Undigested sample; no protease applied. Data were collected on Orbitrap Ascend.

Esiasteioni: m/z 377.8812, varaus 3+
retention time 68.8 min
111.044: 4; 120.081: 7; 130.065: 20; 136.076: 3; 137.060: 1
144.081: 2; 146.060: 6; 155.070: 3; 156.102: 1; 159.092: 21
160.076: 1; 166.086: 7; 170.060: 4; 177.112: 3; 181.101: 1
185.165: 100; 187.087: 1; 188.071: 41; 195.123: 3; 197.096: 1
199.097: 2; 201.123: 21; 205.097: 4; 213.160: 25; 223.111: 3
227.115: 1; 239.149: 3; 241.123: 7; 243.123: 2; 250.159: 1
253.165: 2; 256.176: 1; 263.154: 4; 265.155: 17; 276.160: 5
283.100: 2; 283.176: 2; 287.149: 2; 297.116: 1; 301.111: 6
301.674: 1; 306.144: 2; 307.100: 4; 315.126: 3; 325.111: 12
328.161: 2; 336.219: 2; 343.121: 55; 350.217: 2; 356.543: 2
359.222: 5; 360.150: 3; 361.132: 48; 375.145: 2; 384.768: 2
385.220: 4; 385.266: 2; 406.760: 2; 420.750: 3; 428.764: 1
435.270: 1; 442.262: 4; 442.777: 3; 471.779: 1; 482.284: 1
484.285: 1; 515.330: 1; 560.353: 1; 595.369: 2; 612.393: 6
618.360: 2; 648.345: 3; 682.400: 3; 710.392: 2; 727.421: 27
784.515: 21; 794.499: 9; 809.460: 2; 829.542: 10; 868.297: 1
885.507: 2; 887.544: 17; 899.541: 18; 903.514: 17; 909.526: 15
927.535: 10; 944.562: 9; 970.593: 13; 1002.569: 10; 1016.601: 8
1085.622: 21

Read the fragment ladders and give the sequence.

The precursor at m/z 377.8812, charge 3+, has a neutral mass of 1130.622 Da.

y series, read from the C-terminus, starting from water plus a proton (19.018):
y1 205.097: +186.079 = W
y2 306.144: +101.047 = T
y? 648.345: +342.201 = an unassigned stretch
y? 903.514: +255.169 = possibly R + V (order not shown)
y? 1016.601: +113.087 = L/I
Final y -> MH+: 115.03 = D

b series (read from the N-terminus; start 1.007, a proton):
b? 385.220: +384.213 = an unassigned stretch
b? 484.285: +99.065 = V
b? 727.421: +243.136 = possibly D + K, or R + S (order not shown)
b? 927.535: +200.114 = possibly L/I + S, or T + V (order not shown)
MH+ minus water minus the last b ion: 186.08 = W

Given the precursor mass, the b ion at 385.220 and the y ion at 903.514 break bonds that are 156.10 apart: R
Given the precursor mass, the b ion at 727.421 and the y ion at 306.144 break bonds that are 99.07 apart: V

These steps get as far as DLRV<gap 243.136>VTW, leaving the gaps open. L = Leu or Ile.

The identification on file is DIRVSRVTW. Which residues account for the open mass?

243.136 Da is SR, whose residues add up to 243.133.
Peptide mass: 1130.620 Da (calculated).

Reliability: near certain, 99%
Peak annotations: 159.09 [imm W]; 187.09 [y1-H2O]; 201.12 [a2]; 205.10 [y1]; 306.14 [y2]; 385.22 [b3]; 484.29 [b4]; 648.35 [y5]; 710.39 [b6-NH3]; 727.42 [b6]; 809.46 [b7-NH3]; 885.51 [y7-H2O]; 899.54 [a8]; 903.51 [y7]; 909.53 [b8-H2O]; 927.54 [b8]; 1016.60 [y8]